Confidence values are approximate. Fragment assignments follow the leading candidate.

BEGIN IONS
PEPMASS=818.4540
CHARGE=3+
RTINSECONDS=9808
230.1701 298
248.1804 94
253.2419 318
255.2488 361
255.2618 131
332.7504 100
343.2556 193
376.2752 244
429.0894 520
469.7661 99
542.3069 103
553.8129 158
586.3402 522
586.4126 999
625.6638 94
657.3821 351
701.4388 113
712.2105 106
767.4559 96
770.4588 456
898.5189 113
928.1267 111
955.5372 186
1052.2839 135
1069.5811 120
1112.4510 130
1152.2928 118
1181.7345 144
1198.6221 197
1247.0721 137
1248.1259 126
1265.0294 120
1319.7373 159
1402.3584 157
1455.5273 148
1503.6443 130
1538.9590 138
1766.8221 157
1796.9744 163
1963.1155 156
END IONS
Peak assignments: 586.4126 y3+; 586.3402 b3+; 770.4588 b5+; 657.3821 b4+; 230.1701 intact tag; 376.2752 y1+; 1198.6221 b9+; 343.2556 b1+; 955.5372 b7+; 1796.9744 y14+; 1069.5811 b8+; 701.4388 y4+; 898.5189 b6+
Hits:
  [TMT6plex]-IQDALQGNEIGPTWDPLK[TMT6plex] [99%]
Precursor mass error: +1.4 ppm | Matched intensity: 48% | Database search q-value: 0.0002 | Protein match: Apolipoprotein Bb, tandem duplicate 2 (A0A3Q2C8H7) | Measured neutral mass: 2452.340 Da | Residues the ladder does not order: Q2-D3, I10-W14, P16-L17

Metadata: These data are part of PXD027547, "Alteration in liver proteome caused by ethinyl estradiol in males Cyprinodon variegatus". The specimen is from Cyprinodon variegatus. Experimental condition: run type: fraction series; material: liver; sex: male; TMT mix: 5 ethinyl estradiol 100 ng/L pools and 5 solvent control (DMSO) pools; time: 7 days exposure. Digest: trypsin. Tandem mass spectra were obtained on LTQ Orbitrap Elite.